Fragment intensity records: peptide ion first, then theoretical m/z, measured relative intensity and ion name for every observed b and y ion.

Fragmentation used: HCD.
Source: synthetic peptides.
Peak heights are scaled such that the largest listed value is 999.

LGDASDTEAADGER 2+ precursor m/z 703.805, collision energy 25
{171.113, 160} "b2+"
{175.119, 110} "y1+"
{286.140, 769} "b3+"
{304.162, 30} "y2+"
{357.177, 470} "b4+"
{361.183, 400} "y3+"
{444.209, 210} "b5+"
{476.210, 330} "y4+"
{525.720, 40} "y10++"
{547.247, 450} "y5+"
{559.236, 270} "b6+"
{561.239, 60} "y11++"
{618.284, 699} "y6+"
{618.752, 110} "y12++"
{647.263, 160} "y13++"
{660.284, 110} "b7+"
{747.327, 529} "y7+"
{789.326, 130} "b8+"
{848.374, 639} "y8+"
{860.363, 90} "b9+"
{931.400, 60} "b10+"
{963.401, 679} "y9+"
{1046.427, 70} "b11+"
{1050.433, 999} "y10+"
{1103.449, 20} "b12+"
{1121.471, 240} "y11+"
{1232.491, 20} "b13+"
{1236.497, 120} "y12+"
{1293.519, 150} "y13+"

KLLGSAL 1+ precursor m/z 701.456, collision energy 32
{132.102, 60} "y1+"
{203.139, 200} "y2+"
{242.186, 230} "b2+"
{290.171, 150} "y3+"
{347.193, 240} "y4+"
{355.270, 999} "b3+"
{412.292, 380} "b4+"
{460.277, 739} "y5+"
{499.324, 639} "b5+"
{570.361, 929} "b6+"
{573.361, 280} "y6+"

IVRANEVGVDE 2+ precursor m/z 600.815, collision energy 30
{148.060, 200} "y1+"
{213.160, 20} "b2+"
{263.087, 999} "y2+"
{342.195, 60} "b6++"
{362.156, 30} "y3+"
{369.261, 30} "b3+"
{419.177, 50} "y4+"
{420.240, 80} "b8++"
{527.288, 20} "b10++"
{554.341, 40} "b5+"
{683.383, 310} "b6+"
{782.452, 410} "b7+"
{839.473, 599} "b8+"
{938.542, 639} "b9+"
{988.469, 50} "y9+"
{1053.569, 170} "b10+"

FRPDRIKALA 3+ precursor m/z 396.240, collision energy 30
{201.118, 30} "b3++"
{203.139, 150} "y2+"
{304.177, 170} "b2+"
{336.232, 70} "y6++"
{336.682, 190} "b5++"
{393.224, 60} "b6++"
{442.272, 100} "y8++"
{457.272, 919} "b7++"
{492.791, 999} "b8++"
{516.257, 210} "b4+"
{520.322, 90} "y9++"
{549.333, 400} "b9++"
{785.442, 20} "b6+"

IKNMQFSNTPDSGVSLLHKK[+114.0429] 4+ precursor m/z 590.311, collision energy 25
{242.186, 40} "b2+"
{261.156, 20} "y1+"
{356.229, 20} "b3+"
{381.702, 20} "b6++"
{389.251, 20} "y2+"
{425.218, 20} "b7++"
{432.242, 220} "y11+++"
{465.925, 30} "y12+++"
{482.239, 40} "b8++"
{487.270, 20} "b4+"
{498.303, 10} "y8++"
{526.310, 50} "y3+"
{532.763, 150} "b9++"
{541.819, 70} "y9++"
{581.290, 40} "b10++"
{581.972, 20} "y15+++"
{599.333, 50} "y10++"
{615.328, 50} "b5+"
{639.394, 30} "y4+"
{647.859, 999} "y11++"
{698.383, 120} "y12++"
{706.353, 10} "y18+++"
{749.051, 40} "y19+++"
{755.405, 150} "y13++"
{762.397, 50} "b6+"
{798.921, 80} "y14++"
{839.510, 40} "y6+"
{849.429, 30} "b7+"
{872.455, 40} "y15++"
{963.472, 90} "b8+"
{1064.519, 40} "b9+"

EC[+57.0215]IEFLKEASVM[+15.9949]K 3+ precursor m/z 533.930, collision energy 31
{147.113, 169} "y1+"
{290.081, 143} "b2+"
{294.148, 272} "y2+"
{393.217, 65} "y3+"
{403.165, 65} "b3+"
{404.715, 246} "y7++"
{461.257, 221} "y8++"
{480.249, 221} "y4+"
{534.792, 636} "y9++"
{551.286, 221} "y5+"
{599.313, 999} "y10++"
{655.855, 934} "y11++"
{680.328, 363} "y6+"
{735.870, 117} "y12++"
{808.423, 195} "y7+"
{920.455, 13} "b7+"
{921.507, 65} "y8+"
{1068.576, 52} "y9+"

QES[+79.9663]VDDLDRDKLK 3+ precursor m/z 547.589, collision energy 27
{147.113, 100} "y1+"
{258.108, 40} "b2+"
{260.197, 30} "y2+"
{330.214, 40} "y5++"
{387.727, 30} "y6++"
{388.292, 30} "y3+"
{425.107, 20} "b3+"
{444.269, 160} "y7++"
{501.783, 180} "y8++"
{559.296, 999} "y9++"
{608.830, 130} "y10++"
{692.329, 140} "y11++"
{747.827, 30} "b12++"
{756.851, 20} "y12++"
{774.447, 80} "y6+"